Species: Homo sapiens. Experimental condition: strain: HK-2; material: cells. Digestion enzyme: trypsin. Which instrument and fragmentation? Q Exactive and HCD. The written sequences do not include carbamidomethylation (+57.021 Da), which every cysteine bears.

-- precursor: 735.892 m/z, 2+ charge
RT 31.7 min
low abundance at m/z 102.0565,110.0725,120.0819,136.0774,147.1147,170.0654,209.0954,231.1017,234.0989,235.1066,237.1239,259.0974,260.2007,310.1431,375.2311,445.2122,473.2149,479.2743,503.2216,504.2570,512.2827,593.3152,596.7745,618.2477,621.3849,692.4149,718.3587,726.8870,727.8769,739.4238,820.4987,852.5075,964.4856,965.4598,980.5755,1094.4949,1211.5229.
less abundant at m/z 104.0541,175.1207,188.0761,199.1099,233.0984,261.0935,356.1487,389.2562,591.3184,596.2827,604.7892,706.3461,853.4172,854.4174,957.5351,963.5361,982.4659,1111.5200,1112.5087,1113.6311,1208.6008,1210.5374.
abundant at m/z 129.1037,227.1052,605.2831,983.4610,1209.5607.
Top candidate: EPTYQLNIHDIK
Confidence: almost certain, 99%
Modifications: none
Elemental formula: C66H103N17O21
Theoretical neutral mass: 1469.7514 Da
Intensity explained: 22%
Backbone bonds with an ion: 8 of 11
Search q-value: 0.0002
Protein: E3 ubiquitin-protein ligase UBR4 (UBR4, Q5T4S7)
Organism: Homo sapiens
Precursor neutral mass: 1469.769 Da
Order taken from the database: E1-P2, T3-Y4, N7-I8
Annotation: 147.1147 = y(1), 260.2007 = y(2), 375.2311 = y(3), 512.2827 = y(4), 739.4238 = y(6), 852.5075 = y(7), 980.5755 = y(8), 227.1052 = b(2), 129.1037 = y(1)-H2O, 963.5361 = y(8)-NH3, 209.0954 = b(2)-H2O, 310.1431 = b(3)-H2O, 473.2149 = b(4)-H2O, 102.0565 = a(1), 199.1099 = a(2), 726.8870 = prec-H2O++, 110.0725 = imm. H, 136.0774 = imm. Y